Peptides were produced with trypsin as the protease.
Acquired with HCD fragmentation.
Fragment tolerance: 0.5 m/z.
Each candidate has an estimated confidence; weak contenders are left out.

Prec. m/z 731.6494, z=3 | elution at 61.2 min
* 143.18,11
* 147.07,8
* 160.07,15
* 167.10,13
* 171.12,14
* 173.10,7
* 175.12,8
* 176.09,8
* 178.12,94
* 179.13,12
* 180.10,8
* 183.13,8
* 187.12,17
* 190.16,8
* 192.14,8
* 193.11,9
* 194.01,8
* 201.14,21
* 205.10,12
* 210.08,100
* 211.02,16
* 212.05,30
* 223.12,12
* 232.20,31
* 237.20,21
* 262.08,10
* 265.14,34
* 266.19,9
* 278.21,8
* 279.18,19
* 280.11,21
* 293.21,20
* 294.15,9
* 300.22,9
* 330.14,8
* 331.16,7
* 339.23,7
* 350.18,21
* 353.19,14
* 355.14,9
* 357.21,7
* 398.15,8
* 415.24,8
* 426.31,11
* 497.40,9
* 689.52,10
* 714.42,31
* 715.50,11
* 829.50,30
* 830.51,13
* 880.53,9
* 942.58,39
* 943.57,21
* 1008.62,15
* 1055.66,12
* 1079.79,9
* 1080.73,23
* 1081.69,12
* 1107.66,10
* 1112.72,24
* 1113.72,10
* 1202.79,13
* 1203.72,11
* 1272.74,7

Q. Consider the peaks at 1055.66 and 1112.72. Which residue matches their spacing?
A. The separation is 57.06, consistent with glycine (G) at residue mass 57.02.

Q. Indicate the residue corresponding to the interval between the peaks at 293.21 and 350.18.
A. The residue mass of glycine (G) is 57.02, which matches the gap of 56.97.

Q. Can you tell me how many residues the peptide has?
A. Residue count: 19.

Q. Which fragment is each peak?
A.
b2++	147.07
y1	175.12
y2	232.20
a2	265.14
b2	293.21
b3	350.18
y7++	415.24
y3	426.31
y4	497.40
y6	714.42
y6 M+1	715.50
y7	829.50
y7 M+1	830.51
y8	942.58
y8 M+1	943.57
y9	1055.66
y10	1112.72
y10 M+1	1113.72
y11	1272.74

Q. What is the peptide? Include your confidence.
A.
1. YEGLEAEEC[+57.0215]GILDGC[+57.0215]AH[+57.0215]GR, fairly confident

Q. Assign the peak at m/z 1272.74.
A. You are looking at y11 at m/z 1272.74, which corresponds to the last 11 residues (CGILDGCAHGR), charge 1+.

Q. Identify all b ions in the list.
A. b2 and b3.